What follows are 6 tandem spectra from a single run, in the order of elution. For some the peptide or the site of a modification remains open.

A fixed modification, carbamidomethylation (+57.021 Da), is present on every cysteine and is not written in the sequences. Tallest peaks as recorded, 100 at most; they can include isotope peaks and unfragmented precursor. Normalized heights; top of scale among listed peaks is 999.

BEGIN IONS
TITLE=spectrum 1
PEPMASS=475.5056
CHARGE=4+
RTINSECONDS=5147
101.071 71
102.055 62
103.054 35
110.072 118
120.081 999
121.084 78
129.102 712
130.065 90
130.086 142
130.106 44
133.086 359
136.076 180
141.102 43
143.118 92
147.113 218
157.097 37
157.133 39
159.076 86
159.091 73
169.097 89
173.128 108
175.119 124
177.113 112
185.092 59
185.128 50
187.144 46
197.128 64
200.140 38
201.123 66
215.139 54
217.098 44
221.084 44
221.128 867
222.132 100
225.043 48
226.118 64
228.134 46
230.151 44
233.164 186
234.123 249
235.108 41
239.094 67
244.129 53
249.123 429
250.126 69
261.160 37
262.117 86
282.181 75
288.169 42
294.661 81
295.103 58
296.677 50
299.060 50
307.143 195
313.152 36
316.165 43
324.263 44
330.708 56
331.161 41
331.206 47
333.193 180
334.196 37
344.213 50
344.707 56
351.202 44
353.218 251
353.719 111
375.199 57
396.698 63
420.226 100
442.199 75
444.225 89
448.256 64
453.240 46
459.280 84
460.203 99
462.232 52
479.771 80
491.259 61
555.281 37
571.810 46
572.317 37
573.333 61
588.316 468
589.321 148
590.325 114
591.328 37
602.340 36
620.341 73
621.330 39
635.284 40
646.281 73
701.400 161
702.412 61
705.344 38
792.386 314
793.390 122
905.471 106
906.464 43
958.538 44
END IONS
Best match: TKKDFINFISDKEWK
Confidence: firm, 99%
Protein's organism: Homo sapiens
Fragment ions:
| m/z | ion |
|---|---|
| 120.081 | Imm-F |
| 129.102 | y1-H2O |
| 792.386 | y6 |
| 147.113 | y1 |
| 333.193 | y2 |
| 130.086 | y1-NH3 |
| 793.390 | y6 isotope |
| 905.471 | y7 |
| 460.203 | internal-SDKE |
| 444.225 | y3-H2O |
| 121.084 | Imm-F isotope |
| 159.091 | Imm-W |
| 620.341 | b5 |
| 396.698 | y6^2 |
| 102.055 | Imm-E |
| 375.199 | internal-FIN |
| 462.232 | y3 |
| 228.134 | b4-H2O^2 |
| 453.240 | y7^2 |
| 130.106 | y1-H2O isotope |
| 230.151 | b2 |
| 316.165 | y2-NH3 |
| 331.161 | internal-SDK |
| 572.317 | y4-H2O |
| 334.196 | y2 isotope |
| 313.152 | internal-SDK-H2O |

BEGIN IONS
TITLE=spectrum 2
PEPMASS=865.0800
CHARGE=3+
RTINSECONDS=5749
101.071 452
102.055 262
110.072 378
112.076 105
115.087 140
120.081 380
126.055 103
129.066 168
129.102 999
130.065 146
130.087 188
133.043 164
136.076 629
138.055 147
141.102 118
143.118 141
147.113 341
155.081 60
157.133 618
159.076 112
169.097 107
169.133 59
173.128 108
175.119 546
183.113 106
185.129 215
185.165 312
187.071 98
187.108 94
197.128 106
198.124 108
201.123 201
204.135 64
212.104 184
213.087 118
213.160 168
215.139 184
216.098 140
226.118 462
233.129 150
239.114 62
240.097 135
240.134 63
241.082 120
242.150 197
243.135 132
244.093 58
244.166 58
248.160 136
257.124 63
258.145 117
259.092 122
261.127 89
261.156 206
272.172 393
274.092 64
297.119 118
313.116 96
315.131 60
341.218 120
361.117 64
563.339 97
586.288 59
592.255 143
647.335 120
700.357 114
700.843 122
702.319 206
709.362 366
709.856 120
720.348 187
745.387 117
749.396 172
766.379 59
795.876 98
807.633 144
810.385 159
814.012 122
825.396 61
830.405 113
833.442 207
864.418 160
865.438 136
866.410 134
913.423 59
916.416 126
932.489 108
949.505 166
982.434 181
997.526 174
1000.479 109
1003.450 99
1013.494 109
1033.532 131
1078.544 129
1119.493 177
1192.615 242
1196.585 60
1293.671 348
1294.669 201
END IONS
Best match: VLQQGEIGDCAEPYTVIKESDGGK
Confidence: good, 90%
Protein's organism: Homo sapiens
Fragment ions:
| m/z | ion |
|---|---|
| 129.102 | y1-H2O |
| 136.076 | Imm-Y |
| 101.071 | Imm-Q |
| 1293.671 | y12 |
| 147.113 | y1 |
| 185.165 | a2 |
| 102.055 | Imm-E |
| 833.442 | y8 |
| 261.156 | y3 |
| 1294.669 | y12 isotope |
| 130.087 | y1-NH3 |
| 720.348 | y7 |
| 213.160 | b2 |
| 133.043 | Imm-C(cam) |
| 592.255 | y6 |
| 1033.532 | y10 |
| 647.335 | y12^2 |
| 341.218 | b3 |
| 297.119 | internal-QGE-H2O |
| 932.489 | y9 |
| 187.108 | y2-NH3 |
| 204.135 | y2 |
| 361.117 | internal-CAE |
| 315.131 | internal-QGE |
| 913.423 | y17^2 |

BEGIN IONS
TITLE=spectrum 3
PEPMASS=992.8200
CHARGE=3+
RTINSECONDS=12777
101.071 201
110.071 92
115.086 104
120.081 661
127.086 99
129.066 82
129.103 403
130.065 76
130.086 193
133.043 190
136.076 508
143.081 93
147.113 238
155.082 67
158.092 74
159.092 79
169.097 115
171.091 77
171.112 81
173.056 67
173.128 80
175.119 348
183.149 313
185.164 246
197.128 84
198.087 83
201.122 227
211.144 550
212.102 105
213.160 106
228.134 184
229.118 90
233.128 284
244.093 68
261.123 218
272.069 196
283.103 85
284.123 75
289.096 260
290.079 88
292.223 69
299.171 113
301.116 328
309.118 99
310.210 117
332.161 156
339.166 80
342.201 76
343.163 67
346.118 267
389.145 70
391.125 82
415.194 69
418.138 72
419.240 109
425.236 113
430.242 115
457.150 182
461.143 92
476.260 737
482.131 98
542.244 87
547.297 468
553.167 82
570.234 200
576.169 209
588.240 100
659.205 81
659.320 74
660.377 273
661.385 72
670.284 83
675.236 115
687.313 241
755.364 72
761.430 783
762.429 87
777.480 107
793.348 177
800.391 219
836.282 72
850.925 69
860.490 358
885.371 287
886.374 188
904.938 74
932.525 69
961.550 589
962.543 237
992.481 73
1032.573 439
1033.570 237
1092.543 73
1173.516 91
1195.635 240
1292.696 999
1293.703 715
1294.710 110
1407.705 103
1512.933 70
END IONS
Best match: IVECQGLPIVN[Deamidated]GQCDPYATVTLAGPFR
Confidence: fair, 80%
Could also be: IVECQGLPIVNGQ[Deamidated]CDPYATVTLAGPFR - speculative, 5%; anything else - speculative, 15%
Protein's organism: Homo sapiens
Fragment ions under the best match:
| m/z | ion |
|---|---|
| 1292.696 | y12 |
| 761.430 | y7 |
| 476.260 | y4 |
| 1293.703 | y12 isotope |
| 120.081 | Imm-F |
| 961.550 | y9 |
| 211.144 | internal-LP |
| 136.076 | Imm-Y |
| 547.297 | y5 |
| 1032.573 | y10 |
| 860.490 | y8 |
| 175.119 | y1 |
| 301.116 | internal-N[Deamidated]GQ |
| 183.149 | internal-LP-CO |
| 233.128 | internal-PY-CO |
| 660.377 | y6 |
| 346.118 | internal-CQG |
| 289.096 | internal-CQ |
| 185.164 | a2 |
| 687.313 | b6 |
| 1195.635 | y11 |
| 1033.570 | y10 isotope |
| 201.122 | internal-TV |
| 800.391 | b7 |
| 261.123 | internal-PY |
| 101.071 | Imm-Q |
| 272.069 | internal-EC-H2O |
| 133.043 | Imm-C(cam) |
| 332.161 | internal-PYA |
| 310.210 | internal-PIV |
| 425.236 | internal-PIVN[Deamidated] |
| 299.171 | internal-QGL |
| 1294.710 | y12 2nd isotope |
| 419.240 | y3 |
| 213.160 | b2 |
| 1407.705 | y13 |
| 127.086 | internal-GP-CO |
| 461.143 | internal-N[Deamidated]GQC |
| 229.118 | internal-VE |
| 290.079 | internal-EC |
| 762.429 | y7 isotope |
| 670.284 | b6-NH3 |
| 129.066 | internal-AG |
| 171.112 | internal-GL |
| 173.128 | internal-TV-CO |
| 342.201 | b3 |
| 659.320 | a6 |
| 158.092 | y1-NH3 |
| 661.385 | y6 isotope |
| 418.138 | internal-ECQ |
| 389.145 | internal-VEC |
| 173.056 | internal-N[Deamidated]G |
| 155.082 | internal-GP |

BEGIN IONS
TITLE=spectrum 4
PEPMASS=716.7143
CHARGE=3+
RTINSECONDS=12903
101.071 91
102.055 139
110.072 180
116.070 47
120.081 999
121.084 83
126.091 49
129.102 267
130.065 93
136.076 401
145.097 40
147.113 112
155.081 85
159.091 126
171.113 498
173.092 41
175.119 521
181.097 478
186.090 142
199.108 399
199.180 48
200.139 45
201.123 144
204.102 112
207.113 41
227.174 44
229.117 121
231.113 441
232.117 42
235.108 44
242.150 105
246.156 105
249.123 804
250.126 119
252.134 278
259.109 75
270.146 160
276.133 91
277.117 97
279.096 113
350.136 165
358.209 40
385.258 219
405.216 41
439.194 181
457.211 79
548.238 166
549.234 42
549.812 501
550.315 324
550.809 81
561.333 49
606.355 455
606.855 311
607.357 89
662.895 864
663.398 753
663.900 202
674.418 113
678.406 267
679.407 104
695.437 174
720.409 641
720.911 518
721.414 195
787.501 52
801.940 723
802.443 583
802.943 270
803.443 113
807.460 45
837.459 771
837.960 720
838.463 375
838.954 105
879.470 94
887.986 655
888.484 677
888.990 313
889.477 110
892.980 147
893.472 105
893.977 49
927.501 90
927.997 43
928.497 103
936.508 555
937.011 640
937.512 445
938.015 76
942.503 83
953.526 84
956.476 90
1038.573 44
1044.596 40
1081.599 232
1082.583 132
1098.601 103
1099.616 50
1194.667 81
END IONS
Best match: EFPTAYDLLGAFQPGRPLR
Confidence: firm, 99%
Protein's organism: Homo sapiens
Fragment ions:
| m/z | ion |
|---|---|
| 120.081 | Imm-F |
| 662.895 | y12^2 |
| 249.123 | a2 |
| 837.459 | y15^2 |
| 663.398 | y12^2 isotope |
| 801.940 | y14^2 |
| 837.960 | y15^2 isotope |
| 888.484 | y16^2 isotope |
| 887.986 | y16^2 |
| 720.409 | y13^2 |
| 937.011 | y17^2 isotope |
| 802.443 | y14^2 isotope |
| 936.508 | y17^2 |
| 175.119 | y1 |
| 720.911 | y13^2 isotope |
| 549.812 | y10^2 |
| 171.113 | internal-LG |
| 181.097 | internal-PT-H2O |
| 606.355 | y11^2 |
| 937.512 | y17^2 2nd isotope |
| 136.076 | Imm-Y |
| 199.108 | internal-PT |
| 838.463 | y15^2 2nd isotope |
| 550.315 | y10^2 isotope |
| 888.990 | y16^2 2nd isotope |
| 606.855 | y11^2 isotope |
| 252.134 | internal-PTA-H2O |
| 802.943 | y14^2 2nd isotope |
| 678.406 | y6-NH3 |
| 1081.599 | y10-NH3 |
| 385.258 | y3 |
| 663.900 | y12^2 2nd isotope |
| 721.414 | y13^2 2nd isotope |
| 695.437 | y6 |
| 548.238 | internal-PTAYD |
| 350.136 | internal-AYD |
| 270.146 | internal-PTA |
| 201.123 | internal-DL-CO |
| 102.055 | a1 |
| 229.117 | internal-DL |
| 250.126 | a2 isotope |
| 279.096 | internal-YD |
| 803.443 | y14^2 3rd isotope |
| 242.150 | internal-LGA |
| 679.407 | y6-NH3 isotope |
| 1098.601 | y10 |
| 277.117 | b2 |
| 879.470 | y16-NH3^2 |
| 276.133 | internal-FQ |
| 101.071 | Imm-Q |
| 927.501 | y17-H2O^2 |
| 607.357 | y11^2 2nd isotope |
| 155.081 | internal-PG |
| 953.526 | y8-NH3 |
| 121.084 | Imm-F isotope |
| 1194.667 | y11-NH3 |
| 457.211 | b4-H2O |
| 938.015 | y17^2 3rd isotope |
| 259.109 | b2-H2O |
| 199.180 | internal-LL-CO |
| 227.174 | internal-LL |
| 235.108 | internal-AY |
| 927.997 | y17-H2O^2 isotope |
| 173.092 | internal-TA |
| 207.113 | internal-AY-CO |
| 145.097 | internal-TA-CO |

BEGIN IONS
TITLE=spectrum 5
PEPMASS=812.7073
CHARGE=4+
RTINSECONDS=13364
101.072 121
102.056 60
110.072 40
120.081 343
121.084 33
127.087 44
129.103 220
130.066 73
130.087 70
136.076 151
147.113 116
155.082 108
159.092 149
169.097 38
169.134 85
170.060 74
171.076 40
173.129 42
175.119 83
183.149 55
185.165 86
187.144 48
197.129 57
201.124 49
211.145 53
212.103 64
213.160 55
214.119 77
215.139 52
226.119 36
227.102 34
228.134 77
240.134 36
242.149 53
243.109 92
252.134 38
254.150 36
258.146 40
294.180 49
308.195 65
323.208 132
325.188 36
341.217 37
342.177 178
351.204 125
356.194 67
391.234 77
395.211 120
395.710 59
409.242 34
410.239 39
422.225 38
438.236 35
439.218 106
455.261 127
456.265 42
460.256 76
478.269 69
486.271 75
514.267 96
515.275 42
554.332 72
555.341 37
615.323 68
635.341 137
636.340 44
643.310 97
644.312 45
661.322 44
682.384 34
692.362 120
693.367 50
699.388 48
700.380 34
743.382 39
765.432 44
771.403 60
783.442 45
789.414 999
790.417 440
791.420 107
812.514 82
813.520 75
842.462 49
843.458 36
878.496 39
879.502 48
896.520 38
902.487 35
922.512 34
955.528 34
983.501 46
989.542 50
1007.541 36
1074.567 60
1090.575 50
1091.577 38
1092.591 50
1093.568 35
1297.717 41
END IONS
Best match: VNQLVQTLIVQPDRVFPPLTSLPGPVYEK
Confidence: firm, 99%
Protein's organism: Homo sapiens
Fragment ions:
| m/z | ion |
|---|---|
| 789.414 | y7 |
| 790.417 | y7 isotope |
| 120.081 | Imm-F |
| 129.103 | y1-H2O |
| 342.177 | b3 |
| 136.076 | Imm-Y |
| 635.341 | y5 |
| 455.261 | b4 |
| 351.204 | internal-PGPV |
| 101.072 | Imm-Q |
| 692.362 | y6 |
| 395.211 | y7^2 |
| 147.113 | y1 |
| 155.082 | internal-PG |
| 791.420 | y7 2nd isotope |
| 439.218 | y3 |
| 643.310 | internal-PGPVYE |
| 514.267 | internal-PGPVY |
| 243.109 | internal-NQ |
| 185.165 | internal-LV-CO |
| 169.134 | internal-PV-CO |
| 214.119 | b2 |
| 228.134 | internal-VQ |
| 130.066 | y2-NH3^2 |
| 554.332 | b5 |
| 130.087 | y1-NH3 |
| 615.323 | internal-PDRVF |
| 356.194 | internal-NQL |
| 308.195 | internal-PPL |
| 102.056 | Imm-E |
| 771.403 | y7-H2O |
| 395.710 | y7^2 isotope |
| 197.129 | internal-PV |
| 213.160 | internal-LV |
| 183.149 | internal-PL-CO |
| 211.145 | internal-PL |
| 242.149 | internal-QL |
| 215.139 | internal-TL |
| 693.367 | y6 isotope |
| 1090.575 | y10 |
| 201.124 | internal-SL |
| 879.502 | b8-NH3 |
| 699.388 | y13^2 |
| 187.144 | internal-TL-CO |
| 644.312 | internal-PGPVYE isotope |
| 783.442 | b7 |
| 636.340 | y5 isotope |
| 765.432 | b7-H2O |
| 127.087 | internal-PG-CO |
| 456.265 | b4 isotope |
| 173.129 | internal-SL-CO |
| 515.275 | internal-PGPVY isotope |
| 258.146 | y2-H2O |
| 252.134 | internal-PGP |
| 1091.577 | y10 isotope |
| 896.520 | b8 |
| 341.217 | internal-QLV |
| 226.119 | internal-QP |
| 254.150 | internal-GPV |
| 325.188 | internal-VQP |
| 438.236 | b4-NH3 |
| 409.242 | internal-PPLT |
| 682.384 | b6 |
| 121.084 | Imm-F isotope |

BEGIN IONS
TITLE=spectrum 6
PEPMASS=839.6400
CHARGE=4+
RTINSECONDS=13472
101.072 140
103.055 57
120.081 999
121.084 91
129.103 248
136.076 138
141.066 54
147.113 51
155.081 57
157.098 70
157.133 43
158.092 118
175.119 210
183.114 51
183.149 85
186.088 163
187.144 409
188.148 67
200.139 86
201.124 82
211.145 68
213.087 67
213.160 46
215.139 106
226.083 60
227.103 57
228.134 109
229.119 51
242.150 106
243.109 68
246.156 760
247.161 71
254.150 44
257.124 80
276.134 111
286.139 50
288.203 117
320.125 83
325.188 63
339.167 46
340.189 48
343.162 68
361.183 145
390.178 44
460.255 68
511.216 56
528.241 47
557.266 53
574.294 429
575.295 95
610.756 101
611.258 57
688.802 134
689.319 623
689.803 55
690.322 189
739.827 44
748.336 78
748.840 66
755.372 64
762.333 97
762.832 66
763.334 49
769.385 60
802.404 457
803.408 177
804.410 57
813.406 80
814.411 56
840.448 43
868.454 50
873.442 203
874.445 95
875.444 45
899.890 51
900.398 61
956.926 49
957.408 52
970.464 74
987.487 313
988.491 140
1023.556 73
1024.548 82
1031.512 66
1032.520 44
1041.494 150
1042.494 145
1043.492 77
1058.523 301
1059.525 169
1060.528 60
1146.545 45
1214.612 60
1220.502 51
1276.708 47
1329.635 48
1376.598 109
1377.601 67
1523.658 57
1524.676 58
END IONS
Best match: VGPDTERIYDDDFFQN[Deamidated]LDGVANALDNVDAR
Confidence: fair, 65%
Could also be: VGPDTERIYDDDFFQ[Deamidated]NLDGVANALDNVDAR - speculative, 20%; VGPDTERIYDDDFFQNLDGVANALDNVDAR with an M+1 precursor - speculative, 10%
Protein's organism: Homo sapiens
Fragment ions under the best match:
| m/z | ion |
|---|---|
| 120.081 | Imm-F |
| 246.156 | y2 |
| 689.319 | y6 |
| 802.404 | y7 |
| 574.294 | y5 |
| 987.487 | y9 |
| 1058.523 | y10 |
| 129.103 | a2 |
| 175.119 | y1 |
| 873.442 | y8 |
| 690.322 | y6 isotope |
| 803.408 | y7 isotope |
| 1059.525 | y10 isotope |
| 186.088 | internal-AN |
| 1041.494 | y10-NH3 |
| 361.183 | y3 |
| 1042.494 | y10-NH3 isotope |
| 988.491 | y9 isotope |
| 101.072 | Imm-Q |
| 136.076 | Imm-Y |
| 688.802 | b12^2 |
| 158.092 | y1-NH3 |
| 276.134 | internal-FQ |
| 228.134 | internal-GVA |
| 1376.598 | b12 |
| 762.333 | b13^2 |
| 575.295 | y5 isotope |
| 874.445 | y8 isotope |
| 121.084 | Imm-F isotope |
| 201.124 | internal-N[Deamidated]L-CO |
| 257.124 | internal-ANA |
| 1043.492 | y10-NH3 2nd isotope |
| 970.464 | y9-NH3 |
| 247.161 | y2 isotope |
| 157.098 | b2 |
| 460.255 | y4 |
| 343.162 | internal-LDN |
| 1377.601 | b12 isotope |
| 213.087 | internal-PD |
| 762.832 | b13^2 isotope |
| 1031.512 | b9 |
| 755.372 | b7 |
| 900.398 | b15^2 isotope |
| 1214.612 | y12 |
| 1060.528 | y10 2nd isotope |
| 804.410 | y7 2nd isotope |
| 1523.658 | b13 |
| 155.081 | internal-GP |
| 557.266 | y5-NH3 |
| 957.408 | b16^2 |
| 899.890 | b15^2 |
| 229.119 | internal-N[Deamidated]L |
| 868.454 | b8 |
| 286.139 | internal-LDG |
| 763.334 | b13^2 2nd isotope |
| 1329.635 | y13 |
| 875.444 | y8 2nd isotope |
| 1146.545 | b10 |
| 1032.520 | b9 isotope |
| 254.150 | b3 |

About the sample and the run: The origin of the sample is Homo sapiens. Proteolysis: trypsin. Ion dissociation was performed by HCD.